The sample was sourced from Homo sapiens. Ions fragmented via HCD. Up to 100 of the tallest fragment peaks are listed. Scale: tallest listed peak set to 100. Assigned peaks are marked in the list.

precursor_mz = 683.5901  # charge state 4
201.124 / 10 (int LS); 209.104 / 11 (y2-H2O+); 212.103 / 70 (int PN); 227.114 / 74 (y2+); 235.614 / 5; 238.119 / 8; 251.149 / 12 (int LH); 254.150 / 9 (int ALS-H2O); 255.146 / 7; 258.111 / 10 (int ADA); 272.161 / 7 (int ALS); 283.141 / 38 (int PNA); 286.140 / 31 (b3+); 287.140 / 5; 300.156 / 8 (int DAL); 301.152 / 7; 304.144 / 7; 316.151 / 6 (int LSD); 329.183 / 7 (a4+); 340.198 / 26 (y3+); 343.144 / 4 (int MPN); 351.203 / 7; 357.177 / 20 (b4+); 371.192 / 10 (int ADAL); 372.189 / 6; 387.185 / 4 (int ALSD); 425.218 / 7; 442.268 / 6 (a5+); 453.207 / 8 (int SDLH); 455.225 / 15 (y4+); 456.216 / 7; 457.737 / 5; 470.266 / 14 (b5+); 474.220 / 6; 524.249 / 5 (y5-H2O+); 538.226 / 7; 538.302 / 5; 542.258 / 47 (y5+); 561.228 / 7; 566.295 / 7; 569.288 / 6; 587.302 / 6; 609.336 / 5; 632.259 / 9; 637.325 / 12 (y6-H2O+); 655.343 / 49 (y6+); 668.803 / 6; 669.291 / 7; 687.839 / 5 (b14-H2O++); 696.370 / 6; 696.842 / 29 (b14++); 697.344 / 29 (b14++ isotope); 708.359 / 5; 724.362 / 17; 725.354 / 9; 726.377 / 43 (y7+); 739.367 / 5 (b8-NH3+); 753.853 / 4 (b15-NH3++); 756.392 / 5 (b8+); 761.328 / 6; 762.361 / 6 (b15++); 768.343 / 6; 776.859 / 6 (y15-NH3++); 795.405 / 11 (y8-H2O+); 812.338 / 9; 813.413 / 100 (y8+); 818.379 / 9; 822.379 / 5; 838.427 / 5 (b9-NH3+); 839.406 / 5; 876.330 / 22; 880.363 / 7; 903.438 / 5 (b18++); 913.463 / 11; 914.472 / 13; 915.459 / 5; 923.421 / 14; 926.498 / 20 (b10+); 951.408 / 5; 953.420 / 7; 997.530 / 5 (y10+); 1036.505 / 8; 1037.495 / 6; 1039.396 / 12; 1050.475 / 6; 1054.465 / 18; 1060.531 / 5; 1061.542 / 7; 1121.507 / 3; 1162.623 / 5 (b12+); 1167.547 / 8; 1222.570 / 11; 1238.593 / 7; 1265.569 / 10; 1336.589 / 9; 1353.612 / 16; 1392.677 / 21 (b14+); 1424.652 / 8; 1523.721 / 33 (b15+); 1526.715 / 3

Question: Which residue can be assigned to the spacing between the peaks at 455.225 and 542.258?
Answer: gap=87.033; residue=serine (S); residue mass=87.032

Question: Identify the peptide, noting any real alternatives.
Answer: VADALTNAVAHVDDMPNALSALSDLHA (prob. 99%)

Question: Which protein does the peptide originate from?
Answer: Hemoglobin subunit alpha (HBA1, P69905), residues 63 to 89.

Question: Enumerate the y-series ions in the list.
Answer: y2, y3, y4, y5, y6, y7, y8 and y10.

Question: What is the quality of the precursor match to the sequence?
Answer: Computed m/z 683.5893, giving +1.1 ppm error.

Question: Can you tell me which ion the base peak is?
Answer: m/z 813.413 corresponds to y8+, i.e. the last 8 residues (SALSDLHA), charge 1+.